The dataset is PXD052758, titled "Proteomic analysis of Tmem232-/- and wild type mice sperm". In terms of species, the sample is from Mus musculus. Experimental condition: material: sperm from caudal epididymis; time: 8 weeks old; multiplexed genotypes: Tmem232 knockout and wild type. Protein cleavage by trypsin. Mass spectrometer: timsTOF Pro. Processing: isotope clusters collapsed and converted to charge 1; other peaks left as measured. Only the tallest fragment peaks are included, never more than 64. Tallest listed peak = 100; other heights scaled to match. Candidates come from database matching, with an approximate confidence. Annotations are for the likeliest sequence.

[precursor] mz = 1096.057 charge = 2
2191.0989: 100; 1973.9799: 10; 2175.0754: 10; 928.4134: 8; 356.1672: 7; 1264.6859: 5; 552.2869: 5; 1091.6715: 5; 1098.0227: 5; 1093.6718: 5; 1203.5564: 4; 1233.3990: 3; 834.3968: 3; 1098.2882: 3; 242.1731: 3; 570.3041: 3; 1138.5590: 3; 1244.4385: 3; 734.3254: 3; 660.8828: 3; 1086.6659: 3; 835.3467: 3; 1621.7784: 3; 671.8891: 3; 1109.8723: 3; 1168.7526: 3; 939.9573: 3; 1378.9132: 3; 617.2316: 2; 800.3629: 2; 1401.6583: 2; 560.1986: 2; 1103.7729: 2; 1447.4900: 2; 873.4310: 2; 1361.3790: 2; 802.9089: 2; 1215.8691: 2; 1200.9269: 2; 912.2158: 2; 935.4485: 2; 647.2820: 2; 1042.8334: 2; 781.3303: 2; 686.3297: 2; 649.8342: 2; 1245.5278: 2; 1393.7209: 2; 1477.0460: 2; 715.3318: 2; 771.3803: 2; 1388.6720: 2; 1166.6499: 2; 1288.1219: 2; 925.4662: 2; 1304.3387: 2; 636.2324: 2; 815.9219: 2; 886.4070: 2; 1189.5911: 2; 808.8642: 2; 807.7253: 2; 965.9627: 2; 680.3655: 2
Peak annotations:
mz,ion
1166.6499,y9
1621.7784,y13
356.1672,b3 +AFH
570.3041,b5 +IT
928.4134,b8 +NDE
1138.5590,b10 +PI
552.2869,b5-H2O
2191.0989,p
Ranked matches:
#1 AFHITNDEPIPFWTFLSR: fairly high, 90%
PTMs: none
Chemical formula: C105H147N25O27
Matched intensity: 46%
Backbone bonds with an ion: 5 of 17
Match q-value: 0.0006
From protein: Sterol-4-alpha-carboxylate 3-dehydrogenase, decarboxylating (Nsdhl, Q9R1J0)
Species: Mus musculus
Measured neutral mass: 2190.099 Da
Stretches of unproven order: A1-H3, I4-T5, N6-E8, P11-R18